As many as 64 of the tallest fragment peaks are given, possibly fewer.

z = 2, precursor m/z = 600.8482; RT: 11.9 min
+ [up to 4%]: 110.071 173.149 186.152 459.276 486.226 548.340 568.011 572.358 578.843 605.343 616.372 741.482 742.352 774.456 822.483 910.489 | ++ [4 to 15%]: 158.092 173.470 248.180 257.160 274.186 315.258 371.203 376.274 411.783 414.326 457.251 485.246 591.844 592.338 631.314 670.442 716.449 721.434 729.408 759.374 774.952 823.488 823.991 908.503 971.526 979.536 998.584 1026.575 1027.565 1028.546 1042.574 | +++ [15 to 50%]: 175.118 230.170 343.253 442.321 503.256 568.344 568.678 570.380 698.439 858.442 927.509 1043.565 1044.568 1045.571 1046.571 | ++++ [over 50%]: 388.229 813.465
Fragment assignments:
175.118 → y1 +R
274.186 → y2 +V
388.229 → y3 +N
503.256 → y4 +N(+0.98)
631.314 → y5 +Q
759.374 → y6 +Q
858.442 → y7 +V
343.253 → b1 +(+229.16)-L
442.321 → b2 +V
570.380 → b3 +Q
698.439 → b4 +Q
813.465 → b5 +N(+0.98)
927.509 → b6 +N
1026.575 → b7 +V
158.092 → y1-NH3
257.160 → y2-NH3
371.203 → y3-NH3
485.246 → y4-H2O
486.226 → y4-NH3
742.352 → y6-NH3
910.489 → b6-NH3
315.258 → a1
414.326 → a2
670.442 → a4
998.584 → a7
591.844 → precursor-H2O^2
592.338 → precursor-NH3^2
230.170 → whole tag
Proposed peptide: (+229.16)-LVQQN(+0.98)NVR
Est. probability: 0.99
Competing matches: none found
Mods: a TMT 6/10/11-plex tag on the N-terminus and deamidation on N5
Monoisotopic mass: 1199.6825 Da
Mass error: -0.6 ppm
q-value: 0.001
Protein's organism: Chaetomium thermophilum
Precursor neutral mass: 1199.682 Da
Order not fixed by the main ion series: none

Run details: Taxon: Thermochaetoides thermophila. Conditions of this sample: strain: CGMCC 3.17990; material: mycelium; medium: CCM medium; time: 3 days growth; temperature: 30, 50 and 55 °C mixed in one TMT set; fraction: 1. The enzyme used for digestion was trypsin. Run on Q Exactive Plus, fragmented with HCD.